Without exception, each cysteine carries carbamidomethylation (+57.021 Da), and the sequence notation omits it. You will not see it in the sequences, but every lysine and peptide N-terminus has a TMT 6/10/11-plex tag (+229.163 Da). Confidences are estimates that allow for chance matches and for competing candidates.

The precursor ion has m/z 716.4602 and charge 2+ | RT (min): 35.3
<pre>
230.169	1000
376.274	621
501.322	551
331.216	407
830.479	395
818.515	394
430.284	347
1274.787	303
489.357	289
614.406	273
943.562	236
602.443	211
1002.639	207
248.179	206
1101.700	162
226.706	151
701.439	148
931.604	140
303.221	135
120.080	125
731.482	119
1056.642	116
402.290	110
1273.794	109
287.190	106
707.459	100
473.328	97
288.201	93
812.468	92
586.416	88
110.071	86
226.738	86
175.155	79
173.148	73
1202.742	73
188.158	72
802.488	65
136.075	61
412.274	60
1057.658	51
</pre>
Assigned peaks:
376.274,y1
489.357,y2
602.443,y3
731.482,y4
818.515,y5
931.604,y6
1002.639,y7
1101.700,y8
331.216,b1
430.284,b2
501.322,b3
614.406,b4
701.439,b5
830.479,b6
943.562,b7
1056.642,b8
412.274,b2-H2O
812.468,b6-H2O
303.221,a1
402.290,a2
473.328,a3
586.416,a4
802.488,a6
707.459,precursor-H2O++
230.169,cleaved tag
1057.658,b8 13C
Top candidate: TVAISEILK (0.99)
Modifications: only the fixed ones | Mass error: -3.9 ppm | Bond coverage: 8 of 8 | Precursor neutral mass: 1430.906 Da | Residues whose order the peaks leave open: none

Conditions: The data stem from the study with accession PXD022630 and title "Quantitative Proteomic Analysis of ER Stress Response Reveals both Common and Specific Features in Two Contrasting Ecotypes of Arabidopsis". Organism: Arabidopsis thaliana. Conditions of this sample: material: whole seedlings. Digestion protease: trypsin. Tandem mass spectra were obtained on Q Exactive by means of HCD fragmentation.